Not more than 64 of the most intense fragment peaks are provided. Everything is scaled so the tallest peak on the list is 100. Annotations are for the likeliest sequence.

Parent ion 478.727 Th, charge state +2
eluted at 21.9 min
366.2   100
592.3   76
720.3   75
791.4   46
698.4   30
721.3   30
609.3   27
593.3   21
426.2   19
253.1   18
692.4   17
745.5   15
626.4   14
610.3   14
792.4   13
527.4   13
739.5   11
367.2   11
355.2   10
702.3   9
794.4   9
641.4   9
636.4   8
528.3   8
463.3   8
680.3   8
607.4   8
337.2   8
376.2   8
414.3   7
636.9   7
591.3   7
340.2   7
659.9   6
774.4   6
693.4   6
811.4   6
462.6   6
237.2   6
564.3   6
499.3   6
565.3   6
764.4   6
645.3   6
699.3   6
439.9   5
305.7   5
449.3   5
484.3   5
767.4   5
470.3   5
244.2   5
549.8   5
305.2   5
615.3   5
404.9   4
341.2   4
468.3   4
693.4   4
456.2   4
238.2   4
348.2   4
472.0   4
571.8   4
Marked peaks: y2 +AF (237.2); y5 +PEQ (591.3); b2 +DH (253.1); b3 +L (366.2); b4 +P (463.3); b5 +E (592.3); b6 +Q (720.3); b7 +A (791.4); b6-H2O (702.3); b7-NH3 (774.4); a5 (564.3); a6 (692.4); b3 M+1 (367.2); b5 M+1 (593.3); b6 M+1 (721.3); b7 M+1 (792.4)
Putative peptide: DHLPEQAF
Confidence in the match: 99%
Next best: none found
Modified residues: none; Intensity explained: 54%; Bond coverage: 6 of 7; From protein: ATP synthase F(1) complex subunit beta, mitochondrial (ATP5F1B, P06576); Location: 500-507; Order taken from the database: D1-H2

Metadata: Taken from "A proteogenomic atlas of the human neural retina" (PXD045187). The sample was obtained from Homo sapiens. Sample conditions: material: neural retina; clinical group: healthy (no visual impairment). Enzymatic digestion was performed using chymotrypsin. The experiment used timsTOF Pro 2 as its mass spectrometer. Fragment m/z values are accurate only to about 0.5.